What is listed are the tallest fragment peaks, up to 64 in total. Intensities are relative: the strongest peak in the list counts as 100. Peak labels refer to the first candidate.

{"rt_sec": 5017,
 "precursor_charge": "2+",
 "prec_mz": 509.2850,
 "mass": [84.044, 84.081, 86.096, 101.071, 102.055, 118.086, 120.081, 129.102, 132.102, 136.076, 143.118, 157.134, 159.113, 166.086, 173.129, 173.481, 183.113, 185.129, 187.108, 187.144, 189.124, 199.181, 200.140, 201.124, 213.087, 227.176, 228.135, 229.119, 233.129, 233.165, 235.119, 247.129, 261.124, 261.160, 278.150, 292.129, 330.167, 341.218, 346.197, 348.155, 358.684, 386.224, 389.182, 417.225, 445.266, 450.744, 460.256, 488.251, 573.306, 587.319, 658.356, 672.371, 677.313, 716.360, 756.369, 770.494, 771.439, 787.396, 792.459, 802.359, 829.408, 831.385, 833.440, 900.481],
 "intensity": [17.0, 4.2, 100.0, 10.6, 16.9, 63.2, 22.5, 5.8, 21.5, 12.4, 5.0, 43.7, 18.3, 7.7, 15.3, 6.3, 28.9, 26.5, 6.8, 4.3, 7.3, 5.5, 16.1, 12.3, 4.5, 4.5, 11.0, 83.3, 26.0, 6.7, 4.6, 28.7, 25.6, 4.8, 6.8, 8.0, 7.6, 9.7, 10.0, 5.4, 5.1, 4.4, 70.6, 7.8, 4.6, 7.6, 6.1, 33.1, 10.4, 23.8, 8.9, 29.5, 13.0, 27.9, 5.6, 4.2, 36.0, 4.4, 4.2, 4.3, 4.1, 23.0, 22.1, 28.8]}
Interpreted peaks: y1 118.086, y2 247.129, y3 346.197, y4 445.266, y7 833.440, b2 185.129, b5 573.306, b6 672.371, b7 771.439, b8 900.481, y2-H2O 229.119, a2 157.134, QV-CO internal 200.140, QV internal 228.135, PY-CO internal 233.129, PY internal 261.124, YQ internal 292.129, PYQ internal 389.182, PYQV internal 488.251, PYQVV internal 587.319, PYQVVE internal 716.360, immonium E-H2O 84.044, immonium L/I 86.096, immonium Q 101.071, immonium E 102.055, immonium Y 136.076
Sequences that fit:
* ALPYQVVEV (prob. 0.99)
Elemental formula: C48H76N10O14
Calculated monoisotopic mass: 1016.5542 Da
Error: +1.2 ppm
Matched intensity: 71%
Protein: Prostaglandin E synthase 2 (PTGES2, Q9H7Z7)
Protein positions: 124-132
Measured neutral mass: 1016.555 Da
Order not fixed by the main ion series: A1-L2, P3-Q5

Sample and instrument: Species: Homo sapiens. Sample details: run type: fraction series; strain: SK-N-MC expressing HLA-A*02:01; material: cells; health: Ewing sarcoma; treatment: interferon gamma; dose: 100 IU/mL; time: 24 h; extract: HLA class I peptides (bb7.2 immunoprecipitation); fraction: 2. The spectra come from peptides that were not subjected to protease digestion. Data were collected with HCD fragmentation on Orbitrap Fusion.